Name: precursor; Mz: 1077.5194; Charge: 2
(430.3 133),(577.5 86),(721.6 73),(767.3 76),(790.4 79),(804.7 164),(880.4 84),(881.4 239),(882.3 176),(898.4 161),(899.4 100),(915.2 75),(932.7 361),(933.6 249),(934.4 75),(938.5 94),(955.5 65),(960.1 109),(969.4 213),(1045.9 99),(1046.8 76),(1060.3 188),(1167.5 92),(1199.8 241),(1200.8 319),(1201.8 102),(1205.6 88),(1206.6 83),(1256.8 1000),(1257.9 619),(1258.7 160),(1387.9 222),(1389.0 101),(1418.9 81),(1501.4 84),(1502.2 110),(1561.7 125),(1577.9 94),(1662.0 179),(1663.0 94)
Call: GC[+57.0215]AGFC[+57.0215]NMGPGIQNLFGLLK 99%
Mods: carbamidomethylation on C2 and carbamidomethylation on C6
Elemental formula: C94H148N26O26S3
Precursor mass error: +1.0 ppm
Backbone bonds with an ion: 10 of 19
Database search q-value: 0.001
Precursor neutral mass: 2153.024 Da
Cleavage: one end was not made by the enzyme
Order not shown by the fragments: G1-C2, A3-F5, C6-N7, P10-G11, N14-L15, G17-K20
Peak identities: y4 (430.3), y5 (577.5), b7 (767.3), y7 (804.7), b8-H2O (880.4), b8-NH3 (881.4), b8 (898.4), b8 isotope (899.4), y8 (932.7), y8 isotope (933.6), b9-NH3 (938.5), b9 (955.5), y18++ (969.4), y9 (1045.9), y9 isotope (1046.8), y11 (1199.8), b12-NH3 (1205.6), b12-NH3 isotope (1206.6), y12 (1256.8), y12 isotope (1257.9), y13 (1387.9), y13 isotope (1389.0), b15 (1577.9), y15 (1662.0), y15 isotope (1663.0)

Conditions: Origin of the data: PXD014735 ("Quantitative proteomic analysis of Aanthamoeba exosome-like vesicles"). The sample derives from Acanthamoeba castellanii. The study characterises extracellular vesicles released by the free-living amoeba Acanthamoeba castellanii and tests their effects on host cells. Vesicles purified from culture supernatant were profiled by label-free LC-MS/MS proteomics in a single run. The proteins had been digested by trypsin. Mass spectrometer: LTQ Orbitrap. Fragmentation method: CID. Fragments were measured at unit resolution, so match them within 0.5 m/z.